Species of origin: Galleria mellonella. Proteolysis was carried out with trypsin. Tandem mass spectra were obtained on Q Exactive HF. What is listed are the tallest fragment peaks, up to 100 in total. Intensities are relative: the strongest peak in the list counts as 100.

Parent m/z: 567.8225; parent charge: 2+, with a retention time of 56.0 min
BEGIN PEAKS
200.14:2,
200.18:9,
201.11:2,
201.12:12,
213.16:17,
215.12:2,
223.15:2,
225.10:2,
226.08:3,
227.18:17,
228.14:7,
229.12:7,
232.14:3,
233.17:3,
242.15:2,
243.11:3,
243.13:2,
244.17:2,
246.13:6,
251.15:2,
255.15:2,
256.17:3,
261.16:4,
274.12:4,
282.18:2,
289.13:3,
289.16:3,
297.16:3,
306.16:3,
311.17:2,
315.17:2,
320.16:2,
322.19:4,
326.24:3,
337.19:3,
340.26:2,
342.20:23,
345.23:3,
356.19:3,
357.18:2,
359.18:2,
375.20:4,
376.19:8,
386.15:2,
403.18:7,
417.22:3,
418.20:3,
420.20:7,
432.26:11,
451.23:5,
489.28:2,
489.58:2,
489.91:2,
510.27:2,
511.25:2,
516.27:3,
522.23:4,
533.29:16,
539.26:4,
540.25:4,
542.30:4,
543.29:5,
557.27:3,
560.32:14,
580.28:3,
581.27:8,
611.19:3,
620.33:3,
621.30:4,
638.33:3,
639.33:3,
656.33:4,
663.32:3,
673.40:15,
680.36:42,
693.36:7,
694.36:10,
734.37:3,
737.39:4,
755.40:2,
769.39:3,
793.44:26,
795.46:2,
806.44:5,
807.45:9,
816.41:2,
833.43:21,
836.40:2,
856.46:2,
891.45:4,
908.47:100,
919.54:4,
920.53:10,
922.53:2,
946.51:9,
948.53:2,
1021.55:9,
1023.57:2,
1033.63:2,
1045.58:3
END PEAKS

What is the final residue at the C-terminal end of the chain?
Arginine, R.

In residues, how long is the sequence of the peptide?
It has 9 residues.

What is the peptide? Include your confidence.
LIDIFINMR
Assignment confidence: 99%

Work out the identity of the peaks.
306.16: y_2
420.20: y_3
533.29: y_4
680.36: y_5
793.44: y_6
908.47: y_7
1021.55: y_8
227.18: b_2
342.20: b_3
289.13: y_2-NH3
403.18: y_3-NH3
516.27: y_4-NH3
663.32: y_5-NH3
891.45: y_7-NH3
200.14: internal IN-CO
201.12: internal ID-CO
228.14: internal IN
229.12: internal ID
233.17: internal IF-CO
261.16: internal IF
375.20: internal FIN
376.19: internal DIF

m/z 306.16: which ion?
Ion y_2 is the peak at m/z 306.16: the last 2 residues (MR), charge 1+.

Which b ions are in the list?
b2 and b3.